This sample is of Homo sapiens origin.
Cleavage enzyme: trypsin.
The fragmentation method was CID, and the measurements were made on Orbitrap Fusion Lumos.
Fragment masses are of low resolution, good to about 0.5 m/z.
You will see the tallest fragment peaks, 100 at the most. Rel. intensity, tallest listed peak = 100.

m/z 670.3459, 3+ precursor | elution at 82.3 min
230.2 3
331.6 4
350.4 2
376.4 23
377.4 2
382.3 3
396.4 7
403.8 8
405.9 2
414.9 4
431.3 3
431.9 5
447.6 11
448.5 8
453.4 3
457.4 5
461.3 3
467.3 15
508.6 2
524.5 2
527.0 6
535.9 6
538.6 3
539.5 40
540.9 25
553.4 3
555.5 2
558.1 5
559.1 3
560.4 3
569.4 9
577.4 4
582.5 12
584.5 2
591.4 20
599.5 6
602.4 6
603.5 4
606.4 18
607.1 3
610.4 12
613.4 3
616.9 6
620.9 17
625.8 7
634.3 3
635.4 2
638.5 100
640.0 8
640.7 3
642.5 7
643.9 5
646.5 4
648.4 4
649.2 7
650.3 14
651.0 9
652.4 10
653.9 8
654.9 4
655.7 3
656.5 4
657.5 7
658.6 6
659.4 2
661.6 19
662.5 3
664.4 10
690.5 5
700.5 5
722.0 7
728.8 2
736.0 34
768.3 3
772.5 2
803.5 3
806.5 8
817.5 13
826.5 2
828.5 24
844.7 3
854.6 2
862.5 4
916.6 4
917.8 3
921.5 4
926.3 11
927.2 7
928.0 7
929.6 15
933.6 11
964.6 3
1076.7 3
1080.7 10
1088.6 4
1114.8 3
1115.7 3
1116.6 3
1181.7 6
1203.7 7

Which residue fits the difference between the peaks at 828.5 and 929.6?
Subtraction gives 101.1, which matches the residue mass of threonine (T) (101.0).

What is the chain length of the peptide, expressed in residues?
Residues: 12.

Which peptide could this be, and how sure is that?
1. [+229.1629]-RFEEAAFTC[+57.0215]EYK[+229.1629] - confident, 99%

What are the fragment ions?
376.4 y1 +K[+229.1629]
539.5 y2 +Y
828.5 y4 +C[+57.0215]E
929.6 y5 +T
1076.7 y6 +F
862.5 b5
933.6 b6 +A
467.3 b6++
1080.7 b7 +F
540.9 b7++
1181.7 b8 +T
591.4 b8++
736.0 b10++ +C[+57.0215]E
817.5 b11++ +Y
582.5 b8-H2O++
664.4 precursor-H2O+++
377.4 y1 isotope

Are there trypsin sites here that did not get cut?
1, located after R1.

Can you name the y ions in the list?
y1, y2, y4, y5 and y6.

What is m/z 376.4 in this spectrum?
The annotation at m/z 376.4 is y1, which stands for the last residue (K), charge 1+.

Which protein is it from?
DNA ligase 1 (LIG1, P18858), residues 557 to 568.